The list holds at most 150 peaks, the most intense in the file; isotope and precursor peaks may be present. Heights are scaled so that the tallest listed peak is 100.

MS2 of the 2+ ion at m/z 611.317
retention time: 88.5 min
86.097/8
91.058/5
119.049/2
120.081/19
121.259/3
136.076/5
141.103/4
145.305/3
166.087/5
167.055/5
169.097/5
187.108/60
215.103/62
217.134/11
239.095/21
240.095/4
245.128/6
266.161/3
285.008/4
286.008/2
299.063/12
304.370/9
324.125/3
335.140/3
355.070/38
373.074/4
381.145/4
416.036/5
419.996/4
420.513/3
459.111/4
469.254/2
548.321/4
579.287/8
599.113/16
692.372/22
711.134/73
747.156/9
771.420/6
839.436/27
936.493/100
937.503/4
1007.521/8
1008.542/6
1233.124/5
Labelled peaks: y1 (166.09); y4 (579.29); y5 (692.37); y6 (839.44); y7 (936.49); y8 (1007.52); b2 (215.10); a2 (187.11); int(AP-CO) (141.10); int(AP) (169.10); int(PF-CO) (217.13); int(PF) (245.13); int(PFLRQE) (771.42); L/I immonium (86.10); F immonium (120.08); y7 13C (937.50)
Sequence: DVAPFLRQEF
Estimated probability: 0.99
PTMs: none | Molecular formula: C57H84N14O16 | Intensity explained: 58% | Bond coverage: 6 of 9 | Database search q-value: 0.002 | Source protein: Probable ATP-dependent RNA helicase DDX27 (DDX27, Q96GQ7) | Taxon: Homo sapiens | Precursor neutral mass: 1220.619 Da

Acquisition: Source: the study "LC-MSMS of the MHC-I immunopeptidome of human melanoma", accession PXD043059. The sample was obtained from Homo sapiens. Sample conditions: extract: MHC class I immunoprecipitated peptides. These are peptides measured without any protease digest. Spectrometer: orbitrap.